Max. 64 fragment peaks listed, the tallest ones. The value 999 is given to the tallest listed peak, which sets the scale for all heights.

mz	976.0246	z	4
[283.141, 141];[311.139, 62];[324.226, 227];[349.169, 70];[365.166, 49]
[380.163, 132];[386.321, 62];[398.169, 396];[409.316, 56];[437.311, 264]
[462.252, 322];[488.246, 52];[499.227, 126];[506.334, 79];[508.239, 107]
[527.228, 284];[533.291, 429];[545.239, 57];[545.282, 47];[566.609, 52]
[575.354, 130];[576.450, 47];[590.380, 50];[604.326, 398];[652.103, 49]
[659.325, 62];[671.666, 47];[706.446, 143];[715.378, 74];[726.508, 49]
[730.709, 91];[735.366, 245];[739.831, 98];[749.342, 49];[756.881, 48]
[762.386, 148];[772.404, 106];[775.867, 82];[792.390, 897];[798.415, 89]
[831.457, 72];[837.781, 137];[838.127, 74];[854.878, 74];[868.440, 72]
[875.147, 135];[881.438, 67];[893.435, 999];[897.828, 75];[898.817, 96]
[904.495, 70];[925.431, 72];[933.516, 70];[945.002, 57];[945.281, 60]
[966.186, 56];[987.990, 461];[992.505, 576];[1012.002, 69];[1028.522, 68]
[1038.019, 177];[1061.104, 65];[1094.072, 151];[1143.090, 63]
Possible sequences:
  YFSFPGELLM(ox)RMLQMLVLPLIISSLVTGMAALDSK: 30%
  YFSFPGELLMRMLQM(ox)LVLPLIISSLVTGMAALDSK: 30%
  YFSFPGELLMRM(ox)LQMLVLPLIISSLVTGMAALDSK: 25%
Protein's organism: Rattus norvegicus; Measured neutral mass: 3900.069 Da
Peak labels (first sequence): 283.141 = a2 | 311.139 = b2 | 324.226 = int(LPL) | 349.169 = y3 | 380.163 = b3-H2O | 398.169 = b3 | 437.311 = int(LPLI) | 462.252 = y4 | 488.246 = y10-NH3(2+) | 527.228 = b4-H2O | 533.291 = y5 | 545.239 = b4 | 604.326 = y6 | 735.366 = y7 | 792.390 = y8 | 893.435 = y9 | 992.505 = y10

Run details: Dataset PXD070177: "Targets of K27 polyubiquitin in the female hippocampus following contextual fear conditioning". The specimen is from Rattus norvegicus. Sample details: strain: Sprague-Dawley; material: dorsal hippocampus CA1; extract: K27 polyubiquitin immunoprecipitation; sex: female. Digest: trypsin. Instrument of acquisition: Bruker Daltonics timsTOF series.